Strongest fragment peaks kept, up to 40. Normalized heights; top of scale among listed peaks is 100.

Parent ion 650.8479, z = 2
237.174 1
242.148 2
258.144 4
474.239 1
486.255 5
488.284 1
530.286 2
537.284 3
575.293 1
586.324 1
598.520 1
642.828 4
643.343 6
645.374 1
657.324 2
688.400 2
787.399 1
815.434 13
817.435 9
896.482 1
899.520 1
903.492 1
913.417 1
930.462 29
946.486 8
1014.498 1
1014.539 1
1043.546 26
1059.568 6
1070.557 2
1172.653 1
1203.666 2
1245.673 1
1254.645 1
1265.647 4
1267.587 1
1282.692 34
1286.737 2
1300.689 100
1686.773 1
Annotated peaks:
precursor: 1300.69
y_8: 930.46
y_9: 1043.55
y_7: 815.43
b_4: 486.26
b_2: 258.14
b_6: 657.32
Candidates, best first:
  GK[+72.0211]LDGNQDLIR | doubtful, 35%
  other | leaning, 65%
Precursor neutral mass: 1299.681 Da

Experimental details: Origin (species): Mus musculus. Conditions of this sample: material: kidney. For digestion, trypsin was used. Note that the instrument was timsTOF Pro. Charge deconvolution was applied to those fragments whose charge was readable.